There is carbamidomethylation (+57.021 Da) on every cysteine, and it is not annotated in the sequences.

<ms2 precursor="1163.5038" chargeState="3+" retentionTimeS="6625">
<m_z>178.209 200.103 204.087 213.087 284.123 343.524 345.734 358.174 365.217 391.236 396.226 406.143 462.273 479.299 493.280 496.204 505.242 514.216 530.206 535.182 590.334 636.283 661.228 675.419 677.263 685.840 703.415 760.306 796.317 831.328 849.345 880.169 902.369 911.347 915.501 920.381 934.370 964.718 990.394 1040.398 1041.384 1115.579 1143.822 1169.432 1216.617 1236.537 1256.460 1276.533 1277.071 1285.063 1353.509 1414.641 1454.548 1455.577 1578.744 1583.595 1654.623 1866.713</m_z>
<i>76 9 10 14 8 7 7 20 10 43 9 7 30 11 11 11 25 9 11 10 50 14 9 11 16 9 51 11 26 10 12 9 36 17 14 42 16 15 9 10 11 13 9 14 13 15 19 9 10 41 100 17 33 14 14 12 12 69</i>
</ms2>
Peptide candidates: {"CSGTEGSVAAPPPVAQLPDAETPSEEDCMFGN[Ammonia-loss]GK": "70%"}
Observed mass: 3487.490 Da
Peaks accounted for: 1353.509 -> y(12), 1866.713 -> y(17), 590.334 -> int(PPPVAQ), 391.236 -> int(PPPV), 920.381 -> b(10), 1285.063 -> y(24)^2, 902.369 -> b(10)-H2O, 1454.548 -> y(13), 462.273 -> int(PPPVA), 796.317 -> y(7), 505.242 -> y(5), 358.174 -> y(4), 1256.460 -> y(11), 911.347 -> y(8), 677.263 -> y(12)^2, 1236.537 -> y(23)^2, 636.283 -> y(6), 213.087 -> int(PD), 1169.432 -> y(10), 849.345 -> b(9), 1654.623 -> y(15), 1583.595 -> y(14), 493.280 -> int(PPVAQ), 760.306 -> b(8)-H2O, 365.217 -> int(PPVA), 831.328 -> b(9)-H2O, 1040.398 -> y(9), 535.182 -> b(5), 990.394 -> y(18)^2, 1276.533 -> y(24)-NH3^2, 200.103 -> int(AQ), 661.228 -> b(7)-H2O, 514.216 -> int(PDAET), 396.226 -> int(PVAQ), 284.123 -> y(3)-NH3, 406.143 -> b(4)

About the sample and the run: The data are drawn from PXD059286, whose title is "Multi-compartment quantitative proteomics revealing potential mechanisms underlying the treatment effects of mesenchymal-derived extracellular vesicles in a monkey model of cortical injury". The sample was obtained from Macaca mulatta. Digestion enzyme: trypsin. The spectra come from Orbitrap Fusion Lumos, and fragmentation was by HCD.